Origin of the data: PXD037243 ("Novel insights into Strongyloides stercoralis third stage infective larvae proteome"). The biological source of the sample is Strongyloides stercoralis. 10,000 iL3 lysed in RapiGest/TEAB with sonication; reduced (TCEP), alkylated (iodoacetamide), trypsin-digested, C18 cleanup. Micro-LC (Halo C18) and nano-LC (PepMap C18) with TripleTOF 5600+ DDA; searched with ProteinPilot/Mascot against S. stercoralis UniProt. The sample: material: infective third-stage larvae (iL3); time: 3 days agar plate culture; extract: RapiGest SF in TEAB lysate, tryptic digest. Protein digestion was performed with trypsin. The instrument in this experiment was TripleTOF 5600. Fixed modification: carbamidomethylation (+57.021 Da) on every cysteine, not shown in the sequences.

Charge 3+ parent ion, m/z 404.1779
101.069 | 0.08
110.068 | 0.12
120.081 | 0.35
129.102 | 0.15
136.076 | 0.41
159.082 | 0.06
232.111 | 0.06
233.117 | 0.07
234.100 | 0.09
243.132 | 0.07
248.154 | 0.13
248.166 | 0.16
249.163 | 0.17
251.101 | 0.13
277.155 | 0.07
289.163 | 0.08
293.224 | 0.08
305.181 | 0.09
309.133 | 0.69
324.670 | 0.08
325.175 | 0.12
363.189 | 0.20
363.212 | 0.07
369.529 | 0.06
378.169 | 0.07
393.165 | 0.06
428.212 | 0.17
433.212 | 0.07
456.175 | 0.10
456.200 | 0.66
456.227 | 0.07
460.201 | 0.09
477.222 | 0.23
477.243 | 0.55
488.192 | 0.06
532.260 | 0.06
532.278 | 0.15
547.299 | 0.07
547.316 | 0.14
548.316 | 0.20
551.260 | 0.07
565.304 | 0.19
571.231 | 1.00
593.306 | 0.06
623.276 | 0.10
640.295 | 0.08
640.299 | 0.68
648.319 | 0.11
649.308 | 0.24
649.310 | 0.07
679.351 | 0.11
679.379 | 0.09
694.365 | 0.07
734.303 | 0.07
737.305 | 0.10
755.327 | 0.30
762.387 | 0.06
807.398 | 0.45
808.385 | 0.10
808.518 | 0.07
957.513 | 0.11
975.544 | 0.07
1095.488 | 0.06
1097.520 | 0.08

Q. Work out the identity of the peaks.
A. 248.166: y_2 +TK, 363.189: y_3 +D, 477.222: y_4 +N, 640.295: y_5 +Y, 755.327: y_6 +D, 378.169: y_6^2+, 309.133: b_4, 456.200: b_5 +F, 571.231: b_6 +D, 734.303: b_7 +Y, 129.102: y_1-18, 460.201: y_4-17, 623.276: y_5-17, 737.305: y_6-18, 234.100: b_3-18, 120.081: immonium F, 136.076: immonium Y

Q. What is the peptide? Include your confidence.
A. HGGGFDYNDTK
Conf.: 99%
Could also be: none close